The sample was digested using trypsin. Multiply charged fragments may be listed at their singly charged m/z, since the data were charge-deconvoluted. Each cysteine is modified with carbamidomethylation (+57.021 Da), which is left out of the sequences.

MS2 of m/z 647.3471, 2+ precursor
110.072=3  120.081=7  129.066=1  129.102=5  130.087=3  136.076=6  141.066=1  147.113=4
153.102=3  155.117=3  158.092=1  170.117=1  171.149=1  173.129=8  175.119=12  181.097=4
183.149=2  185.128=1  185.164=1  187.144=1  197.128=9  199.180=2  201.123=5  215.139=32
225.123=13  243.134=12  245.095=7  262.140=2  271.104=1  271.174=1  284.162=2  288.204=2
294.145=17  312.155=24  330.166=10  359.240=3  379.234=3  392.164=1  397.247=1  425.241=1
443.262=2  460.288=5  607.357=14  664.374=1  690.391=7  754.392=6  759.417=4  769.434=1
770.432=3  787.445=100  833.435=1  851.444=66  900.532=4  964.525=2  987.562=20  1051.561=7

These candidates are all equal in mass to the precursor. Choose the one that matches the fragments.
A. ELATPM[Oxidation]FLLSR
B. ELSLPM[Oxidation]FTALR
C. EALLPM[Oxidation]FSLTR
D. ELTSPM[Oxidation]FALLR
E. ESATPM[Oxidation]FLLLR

B fits best.

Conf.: 99%
Peak annotations: {"y1": 175.119, "y2": 288.204, "y3": 359.240, "y4": 460.288, "y5": 607.357, "y6": 754.392, "y7": 851.444, "y8": 964.525, "y9": 1051.561, "b2": 243.134, "b3": 330.166, "y1-NH3": 158.092, "y2-NH3": 271.174, "y4-NH3": 443.262, "y6-CH4SO": 690.391, "y7-CH4SO": 787.445, "y7-H2O": 833.435, "y8-CH4SO": 900.532, "y9-CH4SO": 987.562, "b2-H2O": 225.123, "b3-H2O": 312.155, "b4-H2O": 425.241, "a2": 215.139, "internal LS-CO": 173.129, "internal AL": 185.128, "internal LS": 201.123, "internal PM[Oxidation]": 245.095, "internal PM[Oxidation]F": 392.164, "imm. F": 120.081}